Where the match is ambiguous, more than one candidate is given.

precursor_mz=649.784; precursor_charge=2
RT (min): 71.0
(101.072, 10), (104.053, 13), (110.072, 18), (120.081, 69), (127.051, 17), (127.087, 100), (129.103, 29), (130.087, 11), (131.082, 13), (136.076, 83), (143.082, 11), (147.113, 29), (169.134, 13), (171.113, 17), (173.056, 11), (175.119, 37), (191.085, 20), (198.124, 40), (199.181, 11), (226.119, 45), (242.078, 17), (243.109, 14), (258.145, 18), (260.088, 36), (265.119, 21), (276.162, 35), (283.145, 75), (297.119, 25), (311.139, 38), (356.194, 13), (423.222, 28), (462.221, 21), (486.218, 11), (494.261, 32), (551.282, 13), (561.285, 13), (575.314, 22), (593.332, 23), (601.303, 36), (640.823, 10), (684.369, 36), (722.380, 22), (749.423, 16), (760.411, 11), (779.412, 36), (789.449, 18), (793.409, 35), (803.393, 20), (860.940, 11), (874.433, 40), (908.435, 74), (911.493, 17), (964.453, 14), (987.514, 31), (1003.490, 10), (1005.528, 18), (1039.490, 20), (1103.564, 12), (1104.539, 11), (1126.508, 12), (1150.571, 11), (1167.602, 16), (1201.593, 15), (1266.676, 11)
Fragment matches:
908.435 → y8
120.081 → immonium F
260.088 → b3
793.409 → y7
494.261 → y4
147.113 → y1
129.103 → y1-H2O
423.222 → y3
593.332 → y5
575.314 → y5-H2O
722.380 → y6
1039.490 → y9
258.145 → y2-H2O
242.078 → b3-H2O
104.053 → immonium M
1126.508 → y10
173.056 → b2
130.087 → y1-NH3
Assignment: GDSMDAEVAFEK (0.99)
Mods: none | Calculated monoisotopic mass: 1297.5496 Da | Bond coverage: 9 of 11 | Order taken from the database: G1-D2, F10-E11

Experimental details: Cleaved with trypsin. Fragmentation | HCD.